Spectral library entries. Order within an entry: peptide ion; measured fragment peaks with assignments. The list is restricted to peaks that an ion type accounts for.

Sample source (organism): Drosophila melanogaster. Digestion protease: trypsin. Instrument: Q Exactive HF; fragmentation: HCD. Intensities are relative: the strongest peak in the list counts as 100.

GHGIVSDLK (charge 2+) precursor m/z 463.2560
72.0814[26] imm(V)
84.0812[39] imm(K-NH3)
86.0970[100] imm(L/I)
110.0715[21] imm(H)
129.1023[67] y1-H2O+
130.0863[32] y1-NH3+
147.1126[74] y1+
167.0925[33] a2+
195.0876[79] b2+
242.1848[7] y2-H2O+
252.1090[25] b3+
260.1966[69] y2+
270.1800[6] internal GIV
302.1322[6] internal VSD
337.1975[9] a4+
365.1917[16] b4+
434.7454[6] y8++
445.2287[6] y4-NH3+
446.2485[13] b5-H2O+
561.3172[9] y5+
666.3218[10] b7+
731.4365[20] y7+
How sure: very likely

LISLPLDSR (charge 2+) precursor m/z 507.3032
86.0970[100] imm(L/I)
88.0402[3] imm(D)
173.1280[6] internal IS-CO
175.1187[10] y1+
183.1489[8] internal LP-CO
199.1805[57] a2+
201.1234[36] internal IS
211.1447[12] internal LP
227.1753[18] b2+
229.1184[9] internal LD
262.1512[34] y2+
296.1969[15] b3-H2O+
314.2076[8] b3+
326.1732[2] internal PLD
570.2919[3] y5-NH3+
587.3157[32] y5+
700.4056[2] y6+
787.4335[52] y7+
How sure: very likely

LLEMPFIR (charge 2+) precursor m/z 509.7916
86.0971[100] imm(L/I)
120.0813[8] imm(F)
175.1186[11] y1+
199.1806[46] a2+
227.1751[19] b2+
356.2191[5] b3+
532.3242[29] y4+
663.3627[12] y5+
792.4060[42] y6+
How sure: near certain